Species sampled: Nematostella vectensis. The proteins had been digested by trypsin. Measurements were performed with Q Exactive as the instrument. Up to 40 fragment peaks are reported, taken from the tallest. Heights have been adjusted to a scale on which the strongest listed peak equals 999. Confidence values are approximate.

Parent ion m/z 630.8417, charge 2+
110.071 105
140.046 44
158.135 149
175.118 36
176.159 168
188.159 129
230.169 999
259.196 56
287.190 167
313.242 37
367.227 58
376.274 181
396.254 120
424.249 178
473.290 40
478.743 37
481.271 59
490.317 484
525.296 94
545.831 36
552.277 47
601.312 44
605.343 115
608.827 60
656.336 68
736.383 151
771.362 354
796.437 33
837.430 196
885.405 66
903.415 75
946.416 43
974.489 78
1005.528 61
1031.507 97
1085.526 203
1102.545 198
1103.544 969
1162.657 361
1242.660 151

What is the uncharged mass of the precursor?
Applying (m/z − 1.00728) × 2 yields 1259.669 Da.

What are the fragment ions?
376.27 -> y1; 490.32 -> y2; 605.34 -> y3; 736.38 -> y4; 837.43 -> y5; 974.49 -> y6; 287.19 -> b1; 424.25 -> b2; 525.30 -> b3; 656.34 -> b4; 771.36 -> b5; 885.41 -> b6; 473.29 -> y2-NH3; 478.74 -> y6-H2O++; 259.20 -> a1; 396.25 -> a2; 110.07 -> imm H; 230.17 -> intact tag

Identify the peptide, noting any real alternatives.
(+229.16)-GHTMDNK(+229.16) (prob. 99%)